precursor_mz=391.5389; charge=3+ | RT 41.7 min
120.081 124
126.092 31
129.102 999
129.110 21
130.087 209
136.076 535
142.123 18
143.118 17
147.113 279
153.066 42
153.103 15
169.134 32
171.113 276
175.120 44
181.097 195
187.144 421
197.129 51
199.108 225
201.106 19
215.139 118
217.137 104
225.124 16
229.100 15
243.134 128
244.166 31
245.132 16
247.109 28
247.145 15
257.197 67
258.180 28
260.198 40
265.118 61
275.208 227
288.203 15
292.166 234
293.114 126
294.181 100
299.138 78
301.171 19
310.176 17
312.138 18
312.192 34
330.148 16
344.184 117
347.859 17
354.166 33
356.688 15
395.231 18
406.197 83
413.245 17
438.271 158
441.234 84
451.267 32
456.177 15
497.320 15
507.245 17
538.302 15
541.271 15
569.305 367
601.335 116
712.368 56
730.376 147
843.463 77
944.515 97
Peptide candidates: {"MPTIEYYKK": "very strong, 99%"}
Elemental formula: C55H85N11O15S
Calculated monoisotopic mass: 1171.5947 Da
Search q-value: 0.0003
Taxon: Treponema denticola
Stretches of unproven order: none
Fragment assignments: y_1-H2O (129.102) | y_1-NH3 (130.087) | Y immonium (136.076) | y_1 (147.113) | a_2 (201.106) | b_2 (229.100) | y_2-H2O (257.197) | y_2-NH3 (258.180) | y_2 (275.208) | int PTI-H2O (294.181) | y_4^2 (301.171) | b_3-H2O (312.138) | int PTI (312.192) | b_3 (330.148) | int TIE (344.184) | y_8^3 (347.859) | y_5-H2O^2 (356.688) | int IEY (406.197) | y_3 (438.271) | int PTIE (441.234) | int EYY (456.177) | int TIEY (507.245) | y_4 (601.335) | y_5-H2O (712.368) | y_5 (730.376) | y_6 (843.463) | y_7 (944.515)

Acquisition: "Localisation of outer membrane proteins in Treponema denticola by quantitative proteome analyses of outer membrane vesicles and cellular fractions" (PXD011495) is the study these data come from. The material is from Treponema denticola ATCC 35405. Conditions of this sample: strain: ATCC 35405. The peptides result from digestion with trypsin. Spectra were acquired by HCD fragmentation; the instrument was Q Exactive.